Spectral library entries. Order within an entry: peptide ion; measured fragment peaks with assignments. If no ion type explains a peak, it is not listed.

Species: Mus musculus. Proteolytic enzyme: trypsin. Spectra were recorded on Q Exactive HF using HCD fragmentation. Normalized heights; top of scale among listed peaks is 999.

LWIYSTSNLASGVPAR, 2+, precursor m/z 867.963
mz:136.08; relInt:144; label:Y immonium / mz:159.09; relInt:72; label:W immonium / mz:249.16; relInt:52; label:internal IY-CO / mz:272.18; relInt:353; label:a2 / mz:277.16; relInt:53; label:internal IY / mz:300.17; relInt:999; label:b2 / mz:343.21; relInt:422; label:y3 / mz:413.25; relInt:191; label:b3 / mz:499.29; relInt:62; label:y5 / mz:586.33; relInt:156; label:y6
mz:657.36; relInt:220; label:y7 / mz:770.46; relInt:89; label:y8 / mz:884.49; relInt:132; label:y9 / mz:971.54; relInt:242; label:y10 / mz:1072.57; relInt:247; label:y11 / mz:1159.61; relInt:520; label:y12 / mz:1322.67; relInt:615; label:y13 / mz:1435.75; relInt:328; label:y14
How sure: very high, 99%